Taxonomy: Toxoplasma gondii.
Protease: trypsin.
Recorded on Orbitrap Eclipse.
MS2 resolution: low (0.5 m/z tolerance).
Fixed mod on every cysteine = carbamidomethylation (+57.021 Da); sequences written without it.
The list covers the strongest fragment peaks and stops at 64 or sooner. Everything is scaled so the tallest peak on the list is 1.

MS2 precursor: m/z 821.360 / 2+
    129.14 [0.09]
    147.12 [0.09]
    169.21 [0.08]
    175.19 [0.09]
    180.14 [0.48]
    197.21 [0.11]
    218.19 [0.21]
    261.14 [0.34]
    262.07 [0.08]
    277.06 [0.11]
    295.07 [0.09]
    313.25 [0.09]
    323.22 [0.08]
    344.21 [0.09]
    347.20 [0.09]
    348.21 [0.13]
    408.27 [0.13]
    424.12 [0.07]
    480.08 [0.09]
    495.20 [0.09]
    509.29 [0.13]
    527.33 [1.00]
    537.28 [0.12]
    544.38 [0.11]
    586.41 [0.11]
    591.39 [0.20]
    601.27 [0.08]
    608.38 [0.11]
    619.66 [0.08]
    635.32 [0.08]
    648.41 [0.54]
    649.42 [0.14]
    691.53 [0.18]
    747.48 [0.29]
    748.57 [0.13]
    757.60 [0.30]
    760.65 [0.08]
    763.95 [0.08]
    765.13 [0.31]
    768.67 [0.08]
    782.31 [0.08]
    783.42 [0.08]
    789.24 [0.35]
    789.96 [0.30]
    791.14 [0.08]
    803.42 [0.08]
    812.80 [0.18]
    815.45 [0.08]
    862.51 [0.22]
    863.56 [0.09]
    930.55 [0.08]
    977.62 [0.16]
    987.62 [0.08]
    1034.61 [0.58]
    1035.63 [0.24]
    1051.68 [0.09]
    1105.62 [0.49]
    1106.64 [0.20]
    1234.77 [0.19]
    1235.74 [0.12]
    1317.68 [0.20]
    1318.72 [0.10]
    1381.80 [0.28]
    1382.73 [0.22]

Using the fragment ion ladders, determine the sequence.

The precursor is at m/z 821.360, its charge is 2+, and its neutral mass is 1640.705 Da.

y series | from C-terminus | start H2O + H+ (19.018):
y1 147.12: +128.10 = K/Q
y2 218.19: +71.07 = A
y3 347.20: +129.01 = E
y5 591.39: +244.19 = a gap that fits D + E, or F + P, or L/I + M, or M(+15.99) + P (order open)
y6 648.41: +57.02 = G
y7 747.48: +99.07 = V
y8 862.51: +115.03 = D
y9 977.62: +115.11 = D
y10 1034.61: +56.99 = G
y11 1105.62: +71.01 = A
y12 1234.77: +129.15 = E
y13 1381.80: +147.03 = a mass that would fit F, or M(+15.99)
MH+ - last y ion: 259.91 = a gap that fits E + M, or F + L/I, or L/I + M(+15.99), or P + Y (order open)

b series read N-terminus first; origin at a proton (1.007):
b2 261.14: +260.13 = a gap that fits E + M, or F + L/I, or L/I + M(+15.99), or P + Y (order open)
b3 408.27: +147.13 = a mass that would fit F, or M(+15.99)
b4 537.28: +129.01 = E
b5 608.38: +71.10 = A

Reading, N- to C-terminus: (260.13 Da)(147.13 Da)EAGDDVG(244.19 Da)EA(K/Q) (unresolved stretches are given as masses).

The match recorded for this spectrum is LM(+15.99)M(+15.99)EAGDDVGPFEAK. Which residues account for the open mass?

The gap of 260.13 is LM(+15.99), calculated 260.119.
The gap of 147.13 is M(+15.99), calculated 147.035.
The gap of 244.19 is PF, calculated 244.121.
Calculated mass 1640.706 Da; observed 1640.705 Da.

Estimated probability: 99%
Annotation:
| m/z | ion |
|---|---|
| 129.14 | y1-18 |
| 147.12 | y1 |
| 218.19 | y2 |
| 261.14 | b2 |
| 347.20 | y3 |
| 408.27 | b3 |
| 509.29 | a4 |
| 537.28 | b4 |
| 591.39 | y5 |
| 608.38 | b5 |
| 648.41 | y6 |
| 649.42 | y6 isotope |
| 691.53 | y13^2+ |
| 747.48 | y7 |
| 748.57 | y7 isotope |
| 765.13 | y14^2+ |
| 862.51 | y8 |
| 863.56 | y8 isotope |
| 977.62 | y9 |
| 1034.61 | y10 |
| 1035.63 | y10 isotope |
| 1105.62 | y11 |
| 1106.64 | y11 isotope |
| 1234.77 | y12 |
| 1235.74 | y12 isotope |
| 1381.80 | y13 |
| 1382.73 | y13 isotope |